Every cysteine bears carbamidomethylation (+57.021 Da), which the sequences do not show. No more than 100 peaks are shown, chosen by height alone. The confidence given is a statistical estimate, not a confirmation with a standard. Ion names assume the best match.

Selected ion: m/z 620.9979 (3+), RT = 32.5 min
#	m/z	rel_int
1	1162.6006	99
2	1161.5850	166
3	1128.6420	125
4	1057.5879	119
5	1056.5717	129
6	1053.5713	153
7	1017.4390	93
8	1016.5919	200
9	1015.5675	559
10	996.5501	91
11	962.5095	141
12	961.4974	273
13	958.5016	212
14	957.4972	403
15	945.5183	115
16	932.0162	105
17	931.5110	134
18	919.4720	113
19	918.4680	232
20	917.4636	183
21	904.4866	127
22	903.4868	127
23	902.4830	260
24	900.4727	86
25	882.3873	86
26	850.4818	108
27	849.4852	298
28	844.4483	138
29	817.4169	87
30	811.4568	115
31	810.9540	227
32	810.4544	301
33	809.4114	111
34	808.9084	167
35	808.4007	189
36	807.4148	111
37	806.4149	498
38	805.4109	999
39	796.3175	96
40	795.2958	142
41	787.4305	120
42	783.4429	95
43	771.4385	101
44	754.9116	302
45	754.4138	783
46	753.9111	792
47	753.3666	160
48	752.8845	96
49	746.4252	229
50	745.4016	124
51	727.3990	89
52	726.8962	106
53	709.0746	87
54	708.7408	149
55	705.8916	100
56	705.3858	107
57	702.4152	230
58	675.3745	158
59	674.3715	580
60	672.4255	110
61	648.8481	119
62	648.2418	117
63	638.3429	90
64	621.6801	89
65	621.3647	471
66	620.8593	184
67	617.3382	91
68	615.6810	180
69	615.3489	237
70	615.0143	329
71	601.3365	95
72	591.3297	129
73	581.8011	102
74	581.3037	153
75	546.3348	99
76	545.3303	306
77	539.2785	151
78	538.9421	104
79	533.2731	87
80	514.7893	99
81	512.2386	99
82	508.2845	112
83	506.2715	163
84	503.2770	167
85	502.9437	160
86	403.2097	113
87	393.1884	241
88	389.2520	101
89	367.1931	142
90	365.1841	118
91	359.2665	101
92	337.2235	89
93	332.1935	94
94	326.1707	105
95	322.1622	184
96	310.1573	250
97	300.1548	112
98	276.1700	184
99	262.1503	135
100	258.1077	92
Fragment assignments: 276.1700 (b2); 300.1548 (int. LGE); 326.1707 (int. LPD); 359.2665 (y3); 389.2520 (b3); 403.2097 (y7++); 545.3303 (y5); 546.3348 (y5 isotope); 601.3365 (b5); 674.3715 (y6); 675.3745 (y6 isotope); 771.4385 (b7); 805.4109 (y7); 806.4149 (y7 isotope); 807.4148 (y7 2nd isotope); 808.4007 (b15++); 808.9084 (b15++ isotope); 809.4114 (b15++ 2nd isotope); 900.4727 (b8); 904.4866 (y8); 957.4972 (b9); 958.5016 (b9 isotope); 961.4974 (y9); 1056.5717 (b10)
Call: FKLPDLGEGVMEGELVK 0.99
Chemical formula: C84H137N19O26S
Share of listed intensity explained: 29%
Bonds covered: 11 of 16
Measured neutral mass: 1859.972 Da
Residues the ladder does not order: F1-K2, P4-D5, L6-G7, G13-E14, V16-K17

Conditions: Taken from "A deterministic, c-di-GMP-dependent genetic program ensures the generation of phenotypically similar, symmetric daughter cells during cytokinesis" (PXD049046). The sample under study is from Myxococcus xanthus. Recorded for this sample: material: cells; treatment: biotin 100 µM and cephalexin 35 µg/ml; time: 4 h; medium: 1% CTT liquid medium; extract: streptavidin enrichment of biotinylated proteins, on-bead tryptic digest. The proteins were cleaved with trypsin. Instrument and fragmentation method: Orbitrap Exploris 480, HCD.